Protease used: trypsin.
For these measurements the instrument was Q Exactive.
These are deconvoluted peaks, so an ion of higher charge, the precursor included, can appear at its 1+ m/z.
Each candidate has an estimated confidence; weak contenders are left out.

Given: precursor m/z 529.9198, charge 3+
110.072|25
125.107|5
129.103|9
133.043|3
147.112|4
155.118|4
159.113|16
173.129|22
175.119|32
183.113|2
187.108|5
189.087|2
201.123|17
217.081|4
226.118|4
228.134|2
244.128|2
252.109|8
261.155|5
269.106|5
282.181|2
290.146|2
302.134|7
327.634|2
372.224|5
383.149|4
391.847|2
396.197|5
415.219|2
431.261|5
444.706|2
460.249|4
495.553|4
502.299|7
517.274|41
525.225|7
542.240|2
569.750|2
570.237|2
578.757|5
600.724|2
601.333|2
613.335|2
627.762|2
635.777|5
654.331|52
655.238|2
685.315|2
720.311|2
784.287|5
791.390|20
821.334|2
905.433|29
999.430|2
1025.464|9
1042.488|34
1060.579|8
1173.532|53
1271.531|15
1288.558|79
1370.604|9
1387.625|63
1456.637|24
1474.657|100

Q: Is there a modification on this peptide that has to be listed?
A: No modification to report.

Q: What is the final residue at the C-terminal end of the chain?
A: R = arginine.

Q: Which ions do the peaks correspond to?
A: y1 175.119, y2 290.146, y4 460.249, y5 517.274, y6 654.331, y7 791.390, y7^2 396.197, y8 905.433, y9 1042.488, y10 1173.532, y11 1288.558, y12 1387.625, y13 1474.657, b2 201.123, b4 415.219, y8-NH3^2 444.706, y9-NH3 1025.464, y10-NH3^2 578.757, y11-NH3 1271.531, y11-H2O^2 635.777, y12-NH3 1370.604, y12-H2O^2 685.315, y13-H2O 1456.637, b2-H2O 183.113, b3-H2O 282.181, a2 173.129, int SV-CO 159.113, int SV 187.108, int GAV 228.134, int HN 252.109, int MH 269.106, int SVD 302.134, int MHN 383.149, imm H 110.072

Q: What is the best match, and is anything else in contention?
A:
1. LSVDMHNHHGAVDR	0.99

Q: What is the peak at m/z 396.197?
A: m/z 396.197, ion y7^2, the last 7 residues (HHGAVDR), charge 2+.

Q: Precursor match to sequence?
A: The m/z calculates to 529.9197, so the error is +0.2 ppm.